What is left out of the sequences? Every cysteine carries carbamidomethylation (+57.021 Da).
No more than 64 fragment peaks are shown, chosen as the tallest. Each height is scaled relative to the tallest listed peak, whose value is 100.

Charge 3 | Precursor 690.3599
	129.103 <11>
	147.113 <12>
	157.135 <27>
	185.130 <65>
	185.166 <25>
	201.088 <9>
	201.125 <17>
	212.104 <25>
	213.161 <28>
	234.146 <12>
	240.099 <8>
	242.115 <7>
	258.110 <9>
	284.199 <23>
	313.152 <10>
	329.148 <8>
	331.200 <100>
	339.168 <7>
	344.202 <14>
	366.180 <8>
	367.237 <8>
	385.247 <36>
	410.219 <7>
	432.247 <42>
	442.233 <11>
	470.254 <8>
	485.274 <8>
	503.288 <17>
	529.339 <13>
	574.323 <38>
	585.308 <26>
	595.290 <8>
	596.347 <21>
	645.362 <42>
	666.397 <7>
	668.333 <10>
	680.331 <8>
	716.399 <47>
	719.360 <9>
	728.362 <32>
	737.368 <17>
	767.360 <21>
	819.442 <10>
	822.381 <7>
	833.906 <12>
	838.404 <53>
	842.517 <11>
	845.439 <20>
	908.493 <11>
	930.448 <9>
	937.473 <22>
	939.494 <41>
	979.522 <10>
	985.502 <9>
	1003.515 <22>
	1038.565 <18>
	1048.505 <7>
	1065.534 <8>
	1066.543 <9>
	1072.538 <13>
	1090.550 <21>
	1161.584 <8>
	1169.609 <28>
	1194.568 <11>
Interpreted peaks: y1 147.11, y2 234.15, y3 331.20, y4 432.25, y5 503.29, y6 574.32, y7 645.36, y8 716.40, y9 845.44, y11 1003.52, y12 1090.55, y13 1161.58, y17++ 737.37, b2 185.13, b3 284.20, b4 385.25, b6 596.35, b10 908.49, b11 979.52, y1-H2O 129.10, y5-H2O 485.27, y11-H2O 985.50, y12-H2O 1072.54, y16-NH3++ 680.33, y17-H2O++ 728.36, y19-H2O++ 833.91, b4-H2O 367.24, b9-H2O 819.44, a2 157.14, int EA 201.09, int VT 201.13, int PN 212.10, int PGS 242.12, int TPN 313.15, int PNPG 366.18
Likeliest peptide: LAVTPNPGSAASGTEAAAATPSK - very strong
Formula: C87H145N25O33; Error: +6.9 ppm; Matched intensity: 64%; Backbone bonds with an ion: 16 of 22; Protein: Tumor necrosis factor receptor superfamily member 10A (TNFRSF10A, O00220); Position in protein: 14-36; Measured neutral mass: 2068.058 Da; Order not fixed by the main ion series: L1-A2, P5-N6, P7-A10, G13-T14

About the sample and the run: Organism of origin: Homo sapiens. Fragment ions were generated by HCD.